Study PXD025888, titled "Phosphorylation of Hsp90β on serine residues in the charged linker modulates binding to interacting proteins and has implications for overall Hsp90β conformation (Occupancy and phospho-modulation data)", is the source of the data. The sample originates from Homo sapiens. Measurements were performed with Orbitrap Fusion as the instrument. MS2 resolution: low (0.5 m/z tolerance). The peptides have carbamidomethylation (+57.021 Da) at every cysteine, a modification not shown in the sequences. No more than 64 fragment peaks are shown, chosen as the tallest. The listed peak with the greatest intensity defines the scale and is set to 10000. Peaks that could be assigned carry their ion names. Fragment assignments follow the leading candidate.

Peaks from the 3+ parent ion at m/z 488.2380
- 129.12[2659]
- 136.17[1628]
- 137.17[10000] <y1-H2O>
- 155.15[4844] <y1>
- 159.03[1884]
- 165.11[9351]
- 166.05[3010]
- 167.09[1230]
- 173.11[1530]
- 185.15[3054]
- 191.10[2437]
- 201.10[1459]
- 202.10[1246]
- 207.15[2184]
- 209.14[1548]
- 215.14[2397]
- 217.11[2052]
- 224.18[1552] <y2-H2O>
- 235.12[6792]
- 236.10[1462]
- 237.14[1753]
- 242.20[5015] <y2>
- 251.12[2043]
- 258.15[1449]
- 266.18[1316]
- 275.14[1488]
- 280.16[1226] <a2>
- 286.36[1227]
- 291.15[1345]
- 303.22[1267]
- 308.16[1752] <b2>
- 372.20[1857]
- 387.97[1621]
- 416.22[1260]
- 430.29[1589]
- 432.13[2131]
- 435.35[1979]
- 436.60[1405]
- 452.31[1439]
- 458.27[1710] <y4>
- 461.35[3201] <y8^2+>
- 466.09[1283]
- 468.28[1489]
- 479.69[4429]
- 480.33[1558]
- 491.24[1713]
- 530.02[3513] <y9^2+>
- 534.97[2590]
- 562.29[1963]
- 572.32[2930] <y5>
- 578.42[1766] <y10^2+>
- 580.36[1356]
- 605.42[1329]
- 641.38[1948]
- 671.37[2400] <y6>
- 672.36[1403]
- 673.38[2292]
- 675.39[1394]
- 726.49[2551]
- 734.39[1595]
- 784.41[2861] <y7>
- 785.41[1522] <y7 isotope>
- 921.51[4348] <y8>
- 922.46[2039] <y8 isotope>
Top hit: FCPHHLVNSESK(+8.01)
Estimated confidence: 99%
Elemental formula: C57[13C]6H95N17[15N]2O19S
Monoisotopic mass: 1461.6914 Da
Precursor error: +0.5 ppm
Explained intensity: 34%
Precursor neutral mass: 1461.692 Da
Order taken from the database: F1-C2, S9-E10